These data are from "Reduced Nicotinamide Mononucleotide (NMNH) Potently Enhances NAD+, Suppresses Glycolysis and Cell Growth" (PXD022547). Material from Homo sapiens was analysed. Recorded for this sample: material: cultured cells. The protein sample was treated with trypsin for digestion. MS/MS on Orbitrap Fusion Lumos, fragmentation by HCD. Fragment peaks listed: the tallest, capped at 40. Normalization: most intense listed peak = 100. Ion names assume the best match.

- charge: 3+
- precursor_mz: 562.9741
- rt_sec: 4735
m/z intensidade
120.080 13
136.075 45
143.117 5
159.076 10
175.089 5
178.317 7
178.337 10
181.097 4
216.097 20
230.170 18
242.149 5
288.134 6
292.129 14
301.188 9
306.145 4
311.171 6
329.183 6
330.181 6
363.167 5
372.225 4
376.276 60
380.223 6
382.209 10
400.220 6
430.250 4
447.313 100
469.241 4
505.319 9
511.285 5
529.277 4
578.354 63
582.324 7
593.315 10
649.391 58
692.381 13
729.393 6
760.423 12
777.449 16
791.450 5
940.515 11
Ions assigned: 376.276 -> y1; 447.313 -> y2; 578.354 -> y3; 649.391 -> y4; 777.449 -> y5; 940.515 -> y6; 159.076 -> b2; 216.097 -> b3; 329.183 -> b4; 400.220 -> b5; 760.423 -> y5-NH3; 311.171 -> b4-H2O; 382.209 -> b5-H2O; 529.277 -> b6-H2O; 729.393 -> b8-H2O; 301.188 -> a4; 372.225 -> a5; 242.149 -> int AGL; 288.134 -> int AFS-H2O; 292.129 -> int YQ; 306.145 -> int AFS; 363.167 -> int YQA; 120.080 -> F immonium; 136.075 -> Y immonium; 230.170 -> tag ion
Hits: {"SAGLAFSLYQAMAK[+229.1629]": "high, 99%"}
Mods: a TMT 6/10/11-plex tag on K14; Formula: C74[13C]4H124N17[15N]O21S; Monoisotopic mass: 1685.9014 Da; Error: -0.5 ppm; Organism: Homo sapiens; Order not shown by the fragments: S1-A2, F6-L8